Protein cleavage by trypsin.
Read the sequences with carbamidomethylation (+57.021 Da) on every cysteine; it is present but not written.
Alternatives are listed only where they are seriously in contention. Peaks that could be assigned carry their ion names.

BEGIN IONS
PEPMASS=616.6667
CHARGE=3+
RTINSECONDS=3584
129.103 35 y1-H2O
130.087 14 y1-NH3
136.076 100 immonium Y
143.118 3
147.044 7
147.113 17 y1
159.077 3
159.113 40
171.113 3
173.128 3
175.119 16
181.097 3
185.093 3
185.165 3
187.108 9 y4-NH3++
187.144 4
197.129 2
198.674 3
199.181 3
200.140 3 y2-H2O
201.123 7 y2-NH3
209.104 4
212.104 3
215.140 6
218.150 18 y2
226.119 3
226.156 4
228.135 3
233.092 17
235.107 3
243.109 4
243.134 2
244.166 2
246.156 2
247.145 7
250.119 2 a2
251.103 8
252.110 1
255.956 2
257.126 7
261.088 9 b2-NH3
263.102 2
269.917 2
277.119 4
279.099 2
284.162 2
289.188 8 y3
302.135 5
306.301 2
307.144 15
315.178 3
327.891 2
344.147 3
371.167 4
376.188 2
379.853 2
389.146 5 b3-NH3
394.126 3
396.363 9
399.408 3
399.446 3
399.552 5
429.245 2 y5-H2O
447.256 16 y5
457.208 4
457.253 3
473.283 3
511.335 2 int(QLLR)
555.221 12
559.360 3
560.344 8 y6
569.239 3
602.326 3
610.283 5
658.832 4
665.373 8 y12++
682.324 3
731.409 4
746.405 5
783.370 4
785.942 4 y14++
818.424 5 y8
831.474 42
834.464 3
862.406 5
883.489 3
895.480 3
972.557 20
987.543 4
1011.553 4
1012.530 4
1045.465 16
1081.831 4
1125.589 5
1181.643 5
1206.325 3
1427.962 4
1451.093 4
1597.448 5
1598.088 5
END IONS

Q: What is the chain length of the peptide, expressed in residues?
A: 16 amino acid residues.

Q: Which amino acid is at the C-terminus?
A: K, that is, lysine.

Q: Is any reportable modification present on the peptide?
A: No, none.

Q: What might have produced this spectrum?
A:
1) YNQLLRIEEELGTAAK, probability 0.99

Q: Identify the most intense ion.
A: The ion at m/z 136.076 is immonium Y, corresponding to the immonium ion of tyrosine.

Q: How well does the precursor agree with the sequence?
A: The error is -0.3 ppm, given a calculated m/z of 616.6669.

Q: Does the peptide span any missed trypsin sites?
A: Missed sites: 1, after R6.

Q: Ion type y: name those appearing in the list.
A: y1, y2, y3, y5, y6, y8, y12 and y14.